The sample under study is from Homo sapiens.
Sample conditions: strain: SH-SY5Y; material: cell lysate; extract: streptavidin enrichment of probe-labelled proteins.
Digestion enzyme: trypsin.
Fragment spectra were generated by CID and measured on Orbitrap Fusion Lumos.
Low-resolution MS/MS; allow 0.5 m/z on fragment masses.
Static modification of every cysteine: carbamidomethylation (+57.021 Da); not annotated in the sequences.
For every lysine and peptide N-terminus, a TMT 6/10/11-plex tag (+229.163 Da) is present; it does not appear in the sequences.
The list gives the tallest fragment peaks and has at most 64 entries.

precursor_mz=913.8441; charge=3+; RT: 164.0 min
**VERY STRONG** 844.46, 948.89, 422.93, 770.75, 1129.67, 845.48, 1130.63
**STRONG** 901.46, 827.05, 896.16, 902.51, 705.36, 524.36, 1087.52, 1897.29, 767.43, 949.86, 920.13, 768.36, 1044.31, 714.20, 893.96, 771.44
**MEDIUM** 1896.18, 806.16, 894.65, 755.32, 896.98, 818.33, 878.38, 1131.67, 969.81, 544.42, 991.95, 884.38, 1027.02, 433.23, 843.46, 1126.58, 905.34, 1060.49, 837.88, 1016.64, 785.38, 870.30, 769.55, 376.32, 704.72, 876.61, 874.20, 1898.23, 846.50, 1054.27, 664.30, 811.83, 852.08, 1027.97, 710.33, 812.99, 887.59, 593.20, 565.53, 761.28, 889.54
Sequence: SLLETNEIPSLILWGPPGCGK (prob. 0.99)
Modifications: only the fixed ones | Chemical formula: C119[13C]8H205N27[15N]2O35S | Monoisotopic mass: 2738.5083 Da | Mass error: +0.8 ppm | Explained intensity: 64% | Backbone bonds with an ion: 10 of 20 | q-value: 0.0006 | Protein: ATPase WRNIP1 (WRNIP1, Q96S55) | Protein's organism: Homo sapiens | Precursor neutral mass: 2738.510 Da | Stretches of unproven order: S1-N6, P9-I12, P16-G18
Peak identities: 376.32 is y1; 433.23 is y2; 593.20 is y3; 844.46 is y6; 422.93 is y6++; 901.46 is y7; 1087.52 is y8; 544.42 is y8++; 806.16 is y13++; 887.59 is b6; 1016.64 is b7; 1129.67 is b8; 565.53 is b8++; 770.75 is b12++; 827.05 is b13++; 920.13 is b14++; 1896.18 is b15; 948.89 is b15++; 884.38 is y7-NH3; 714.20 is y11++ or b11++; 845.48 is y6 13C; 902.51 is y7 13C; 1130.63 is b8 13C; 1897.29 is b15 13C